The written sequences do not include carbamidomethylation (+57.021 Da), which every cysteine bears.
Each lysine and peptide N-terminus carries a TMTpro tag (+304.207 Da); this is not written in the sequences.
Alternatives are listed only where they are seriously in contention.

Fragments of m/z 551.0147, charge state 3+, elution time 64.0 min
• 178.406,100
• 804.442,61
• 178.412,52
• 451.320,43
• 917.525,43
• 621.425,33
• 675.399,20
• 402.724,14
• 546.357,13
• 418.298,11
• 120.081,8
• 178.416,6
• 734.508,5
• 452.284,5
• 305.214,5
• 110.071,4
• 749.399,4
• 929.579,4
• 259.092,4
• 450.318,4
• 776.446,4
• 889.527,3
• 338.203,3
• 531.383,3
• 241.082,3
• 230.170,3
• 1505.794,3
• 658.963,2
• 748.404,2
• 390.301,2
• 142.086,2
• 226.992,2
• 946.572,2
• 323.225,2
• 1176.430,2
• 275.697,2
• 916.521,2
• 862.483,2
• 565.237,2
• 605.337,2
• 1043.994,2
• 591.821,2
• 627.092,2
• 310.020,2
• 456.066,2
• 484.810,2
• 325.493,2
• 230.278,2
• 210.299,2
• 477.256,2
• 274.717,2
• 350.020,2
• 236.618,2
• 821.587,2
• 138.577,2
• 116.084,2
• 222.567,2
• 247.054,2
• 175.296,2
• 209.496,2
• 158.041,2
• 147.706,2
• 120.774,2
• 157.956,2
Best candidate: LQEELIAVK, 99%
Formula: C63[13C]14H133N13[15N]4O21; Precursor error: +0.6 ppm; Share of listed intensity explained: 47%; Bond coverage: 8 of 8; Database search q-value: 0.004; Neutral mass: 1650.022 Da
Annotation: 451.320 -> y1 | 275.697 -> y2++ | 621.425 -> y3 | 734.508 -> y4 | 418.298 -> b1 | 546.357 -> b2 | 675.399 -> b3 | 804.442 -> b4 | 917.525 -> b5 | 390.301 -> a1 | 776.446 -> a4 | 889.527 -> a5 | 241.082 -> EE-H2O internal | 259.092 -> EE internal | 305.214 -> tag ion

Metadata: Species: Homo sapiens. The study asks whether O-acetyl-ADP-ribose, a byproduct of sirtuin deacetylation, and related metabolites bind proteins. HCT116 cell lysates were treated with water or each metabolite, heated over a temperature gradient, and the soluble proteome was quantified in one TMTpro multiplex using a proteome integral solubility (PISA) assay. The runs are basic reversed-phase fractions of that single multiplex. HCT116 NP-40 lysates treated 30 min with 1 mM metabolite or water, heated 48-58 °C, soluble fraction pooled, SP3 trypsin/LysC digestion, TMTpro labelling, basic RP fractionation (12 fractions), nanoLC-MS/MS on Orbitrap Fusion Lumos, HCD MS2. Recorded for this sample: strain: HCT116; material: cell lysate; extract: soluble fraction after 48-58 °C heat gradient; multiplexed treatments: water control, O-acetyl-ADP-ribose, ADP-ribose, nicotinamide, NAD, AMP (1 mM each). Enzymatic digestion was performed using trypsin. Instrument and fragmentation method: Orbitrap Fusion Lumos, HCD.